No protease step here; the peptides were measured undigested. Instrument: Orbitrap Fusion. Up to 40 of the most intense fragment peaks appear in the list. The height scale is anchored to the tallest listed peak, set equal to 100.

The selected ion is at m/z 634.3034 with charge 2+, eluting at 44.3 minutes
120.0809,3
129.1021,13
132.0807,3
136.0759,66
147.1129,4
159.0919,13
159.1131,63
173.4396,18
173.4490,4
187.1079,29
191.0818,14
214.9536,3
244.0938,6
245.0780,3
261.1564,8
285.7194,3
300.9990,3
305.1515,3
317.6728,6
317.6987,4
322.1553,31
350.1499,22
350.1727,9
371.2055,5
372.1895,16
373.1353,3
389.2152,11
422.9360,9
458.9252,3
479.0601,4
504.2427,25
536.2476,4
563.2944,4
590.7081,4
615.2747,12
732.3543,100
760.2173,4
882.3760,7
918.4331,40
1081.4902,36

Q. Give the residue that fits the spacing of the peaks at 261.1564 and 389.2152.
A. gap=128.0588; residue=glutamine (Q); residue mass=128.0586

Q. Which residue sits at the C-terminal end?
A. K, that is, lysine.

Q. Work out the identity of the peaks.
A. 732.3543: y6 | 136.0759: Y immonium | 159.1131: a2 | 918.4331: y7 | 1081.4902: y8 | 322.1553: int YW-CO | 187.1079: b2 | 504.2427: y4 | 350.1499: int YW | 372.1895: y3-NH3 | 159.0919: W immonium | 129.1021: y1-H2O | 615.2747: y5-H2O | 389.2152: y3 | 350.1727: b3 | 261.1564: y2 | 244.0938: int DQ | 371.2055: y3-H2O | 536.2476: b4 | 147.1129: y1 | 373.1353: int EDQ | 245.0780: int ED

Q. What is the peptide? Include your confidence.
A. SVYWVEDQNK
Certainty: 0.99